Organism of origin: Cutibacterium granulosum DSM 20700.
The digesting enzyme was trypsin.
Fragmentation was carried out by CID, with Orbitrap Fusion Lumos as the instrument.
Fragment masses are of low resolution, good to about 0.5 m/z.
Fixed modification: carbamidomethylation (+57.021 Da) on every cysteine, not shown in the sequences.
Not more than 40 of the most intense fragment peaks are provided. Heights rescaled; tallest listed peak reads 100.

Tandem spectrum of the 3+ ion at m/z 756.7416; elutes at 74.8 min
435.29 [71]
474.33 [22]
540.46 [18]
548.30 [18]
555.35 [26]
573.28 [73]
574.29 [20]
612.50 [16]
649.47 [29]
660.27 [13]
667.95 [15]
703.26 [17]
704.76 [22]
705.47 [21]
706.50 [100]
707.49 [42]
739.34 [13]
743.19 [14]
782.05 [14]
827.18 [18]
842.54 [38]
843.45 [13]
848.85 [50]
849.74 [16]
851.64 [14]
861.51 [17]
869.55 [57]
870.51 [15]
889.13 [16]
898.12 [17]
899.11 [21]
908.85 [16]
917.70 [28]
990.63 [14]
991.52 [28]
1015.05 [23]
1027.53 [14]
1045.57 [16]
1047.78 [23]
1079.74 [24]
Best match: AGMTLVSTVGGASGPLYGTLFLR
Certainty: 99%
Modified residues: none | Molecular formula: C102H166N26O30S | Intensity explained: 73% | Bond coverage: 11 of 22 | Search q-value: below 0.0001 | Precursor neutral mass: 2267.203 Da
Labelled peaks:
435.29 [71] <y3>
474.33 [22] <b5>
540.46 [18] <y9 2+>
548.30 [18] <y4>
555.35 [26] <b6-H2O>
573.28 [73] <b6>
574.29 [20] <b6 M+1>
612.50 [16] <y11 2+>
649.47 [29] <y5>
660.27 [13] <b7>
667.95 [15] <unassigned>
703.26 [17] <unassigned>
704.76 [22] <unassigned>
705.47 [21] <unassigned>
706.50 [100] <y6>
707.49 [42] <y6 M+1>
739.34 [13] <unassigned>
743.19 [14] <unassigned>
782.05 [14] <b17 2+>
827.18 [18] <unassigned>
842.54 [38] <b9-H2O>
843.45 [13] <b9-H2O M+1>
848.85 [50] <y17 2+>
849.74 [16] <unassigned>
851.64 [14] <unassigned>
861.51 [17] <unassigned>
869.55 [57] <y7>
870.51 [15] <y7 M+1>
889.13 [16] <unassigned>
898.12 [17] <y18 2+>
899.11 [21] <unassigned>
908.85 [16] <unassigned>
917.70 [28] <b20 2+>
990.63 [14] <unassigned>
991.52 [28] <unassigned>
1015.05 [23] <unassigned>
1027.53 [14] <b12-H2O>
1045.57 [16] <b12>
1047.78 [23] <b22 2+>
1079.74 [24] <y9>